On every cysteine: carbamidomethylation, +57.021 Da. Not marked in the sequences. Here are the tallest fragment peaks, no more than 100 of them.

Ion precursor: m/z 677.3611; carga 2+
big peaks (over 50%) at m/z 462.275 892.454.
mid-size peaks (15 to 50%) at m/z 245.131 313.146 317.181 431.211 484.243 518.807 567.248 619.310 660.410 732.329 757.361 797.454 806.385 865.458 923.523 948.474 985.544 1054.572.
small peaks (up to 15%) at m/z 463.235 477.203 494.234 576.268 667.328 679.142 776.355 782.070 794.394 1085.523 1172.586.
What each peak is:
462.275 → y4
660.410 → y6 +VV
1054.572 → y9 +QEH
892.454 → b8
619.310 → y11-NH3²⁺
776.355 → b7-NH3
245.131 → internal PF
494.234 → internal QEHV
Plausible peptides:
#1 VAEQEHVVPFAK [90%]
PTMs: none
Chemical formula: C62H96N16O18
Calculated mass: 1352.7089 Da
Precursor error: -0.9 ppm
Matched intensity: 44%
Bonds covered: 3 of 11
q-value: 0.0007
Protein: Lon protease homolog 2, peroxisomal (LOC104217140, A0A1U7VC41)
Location: 613-624

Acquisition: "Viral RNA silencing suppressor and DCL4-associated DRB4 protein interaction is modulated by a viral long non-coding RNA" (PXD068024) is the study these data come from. The origin of the sample is Nicotiana benthamiana. Sample conditions: material: leaf; treatment: TurboID-EYFP-p14 (bait); extract: streptavidin enrichment of biotinylated proteins; dose: 200 µM biotin; time: 40 h post-infiltration plus 6 h biotin; method: timsTOF Pro 2, DDA. Proteins were proteolysed with trypsin.